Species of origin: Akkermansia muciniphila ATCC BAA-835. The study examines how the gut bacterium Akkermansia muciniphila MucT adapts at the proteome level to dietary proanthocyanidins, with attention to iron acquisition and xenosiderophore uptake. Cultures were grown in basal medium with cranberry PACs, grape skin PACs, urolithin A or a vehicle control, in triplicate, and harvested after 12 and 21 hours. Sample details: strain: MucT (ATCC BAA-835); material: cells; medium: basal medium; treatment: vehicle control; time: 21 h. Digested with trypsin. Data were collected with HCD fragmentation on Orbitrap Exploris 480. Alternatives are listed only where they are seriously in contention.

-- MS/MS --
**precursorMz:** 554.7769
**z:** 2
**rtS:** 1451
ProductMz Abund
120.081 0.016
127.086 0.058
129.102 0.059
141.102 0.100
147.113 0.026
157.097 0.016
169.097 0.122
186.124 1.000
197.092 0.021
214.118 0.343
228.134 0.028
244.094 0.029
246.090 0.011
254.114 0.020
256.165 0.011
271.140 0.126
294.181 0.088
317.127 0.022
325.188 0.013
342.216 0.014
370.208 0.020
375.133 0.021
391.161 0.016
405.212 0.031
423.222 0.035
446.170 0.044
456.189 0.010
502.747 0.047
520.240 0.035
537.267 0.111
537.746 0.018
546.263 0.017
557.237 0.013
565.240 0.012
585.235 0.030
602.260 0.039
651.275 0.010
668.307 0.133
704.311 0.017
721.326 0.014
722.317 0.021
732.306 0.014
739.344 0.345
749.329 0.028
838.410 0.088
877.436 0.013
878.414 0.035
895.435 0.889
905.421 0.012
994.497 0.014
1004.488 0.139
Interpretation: NVGVAMNEFK, probability 99%
PTMs: none | Formula: C48H77N13O15S | Precursor error: +0.9 ppm | Intensity explained: 84% | Backbone bonds with an ion: 9 of 9 | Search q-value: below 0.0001 | Order not shown by the fragments: none
Labelled peaks: 120.08 Imm-F, 129.10 y1-H2O, 147.11 y1, 157.10 internal-VG, 186.12 a2, 197.09 b2-NH3, 214.12 b2, 228.13 internal-GVA, 244.09 internal-NE, 246.09 internal-MN, 254.11 b3-NH3, 256.17 internal-VGV, 271.14 b3, 294.18 y2, 317.13 internal-AMN, 342.22 a4, 370.21 b4, 375.13 internal-MNE, 391.16 internal-NEF, 405.21 y3-H2O, 423.22 y3, 446.17 internal-AMNE, 520.24 y4-NH3, 537.27 y4, 546.26 p-NH3 2+, 651.28 y5-NH3, 668.31 y5, 721.33 y6-H2O, 722.32 y6-NH3, 739.34 y6, 838.41 y7, 878.41 y8-NH3, 895.44 y8, 994.50 y9